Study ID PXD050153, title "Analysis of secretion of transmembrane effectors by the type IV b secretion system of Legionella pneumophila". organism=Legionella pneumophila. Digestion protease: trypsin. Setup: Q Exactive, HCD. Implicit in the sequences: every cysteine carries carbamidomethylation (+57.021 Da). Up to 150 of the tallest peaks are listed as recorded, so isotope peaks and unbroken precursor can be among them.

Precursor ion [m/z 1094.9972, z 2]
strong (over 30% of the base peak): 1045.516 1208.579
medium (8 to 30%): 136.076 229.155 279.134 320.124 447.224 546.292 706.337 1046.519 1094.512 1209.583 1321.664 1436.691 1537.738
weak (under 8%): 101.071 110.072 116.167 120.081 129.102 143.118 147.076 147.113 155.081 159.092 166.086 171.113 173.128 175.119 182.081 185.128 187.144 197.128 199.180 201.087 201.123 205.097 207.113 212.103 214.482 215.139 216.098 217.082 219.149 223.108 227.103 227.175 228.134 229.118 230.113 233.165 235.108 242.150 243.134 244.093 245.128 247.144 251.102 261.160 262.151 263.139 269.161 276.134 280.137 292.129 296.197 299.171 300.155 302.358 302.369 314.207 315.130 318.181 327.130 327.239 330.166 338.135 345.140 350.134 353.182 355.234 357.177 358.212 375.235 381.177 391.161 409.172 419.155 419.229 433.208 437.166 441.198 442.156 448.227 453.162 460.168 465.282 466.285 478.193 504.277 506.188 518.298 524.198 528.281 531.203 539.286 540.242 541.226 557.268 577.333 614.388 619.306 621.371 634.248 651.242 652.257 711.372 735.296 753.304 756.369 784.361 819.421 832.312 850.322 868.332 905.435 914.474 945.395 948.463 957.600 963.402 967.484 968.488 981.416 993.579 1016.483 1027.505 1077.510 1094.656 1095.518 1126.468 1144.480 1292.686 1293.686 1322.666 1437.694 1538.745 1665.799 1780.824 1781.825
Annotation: 175.119 is y1; 262.151 is y2; 375.235 is y3; 504.277 is y4; 619.306 is y5; 706.337 is y6; 819.421 is y7; 948.463 is y8; 1045.516 is y9; 1208.579 is y10; 1321.664 is y11; 1436.691 is y12; 1537.738 is y13; 1665.799 is y14; 1780.824 is y15; 338.135 is b3; 409.172 is b4; 524.198 is b5; 652.257 is b6; 753.304 is b7; 868.332 is b8; 981.416 is b9; 1144.480 is b10; 358.212 is y3-17; 1027.505 is y9-18; 320.124 is b3-18; 391.161 is b4-18; 506.188 is b5-18; 634.248 is b6-18; 735.296 is b7-18; 850.322 is b8-18; 963.402 is b9-18; 1126.468 is b10-18; 147.076 is a2; 381.177 is a4; 173.128 is int. LS-28; 201.123 is int. LS; 207.113 is int. YA-28; 212.103 is int. QT-18; 215.139 is int. EL-28; 216.098 is int. DQ-28; 217.082 is int. TD; 223.108 is int. SY-28; 227.103 is int. PE; 229.118 is int. DL; 230.113 is int. QT; 235.108 is int. YA; 243.134 is int. EL; 244.093 is int. DQ; 251.102 is int. SY; 315.130 is int. ADQ; 327.130 is int. DQT-18; 330.166 is int. TDL; 345.140 is int. DQT; 350.134 is int. YAD; 437.166 is int. SYAD; 460.168 is int. DQTD; 478.193 is int. YADQ; 101.071 is immonium Q; 136.076 is immonium Y; 1046.519 is y9 13C; 1209.583 is y10 13C; 1322.666 is y11 13C; 1437.694 is y12 13C; 1538.745 is y13 13C; 1781.825 is y15 13C
Proposed sequence: SSYADQTDLYPELSDELSR (confidence 99%)
Chemical formula: C93H141N23O38
Theoretical neutral mass: 2187.9808 Da
Bonds covered: 16 of 18
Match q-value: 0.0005
Observed mass: 2187.980 Da
Residues the ladder does not order: S1-Y3